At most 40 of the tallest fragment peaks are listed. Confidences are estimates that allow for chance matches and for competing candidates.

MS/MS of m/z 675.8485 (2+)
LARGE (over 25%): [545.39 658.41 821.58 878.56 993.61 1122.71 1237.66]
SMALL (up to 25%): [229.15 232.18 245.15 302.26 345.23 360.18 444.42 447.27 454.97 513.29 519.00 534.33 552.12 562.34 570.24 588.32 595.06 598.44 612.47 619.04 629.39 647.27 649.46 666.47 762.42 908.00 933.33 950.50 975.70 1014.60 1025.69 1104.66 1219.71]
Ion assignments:
mz,ion
232.18,y2
345.23,y3
444.42,y4
545.39,y5
658.41,y6
821.58,y7
878.56,y8
993.61,y9
1122.71,y10
1237.66,y11
229.15,b2
975.70,y9-H2O
1104.66,y10-H2O
1219.71,y11-H2O
513.29,b5-NH3
Proposed sequence: IDEDGYITVLGR (confidence 0.99)
Formula: C59H95N15O21 | Calculated mass: 1349.6827 Da | Error: -0.2 ppm | Backbone bonds with an ion: 10 of 11

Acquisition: Recorded for this sample: run type: fraction series; organism: Candidatus Nanohaloarchaeum antarcticus with Halorubrum lacusprofundi (enrichment co-culture); material: cells (whole cell protein extract); extract: SDS-PAGE gel slice, in-gel trypsin digest; fraction: gel slice 95-175 kDa. For digestion, trypsin was used. Recorded on Orbitrap Fusion Lumos. Expect fragment mass errors of up to 0.5 m/z.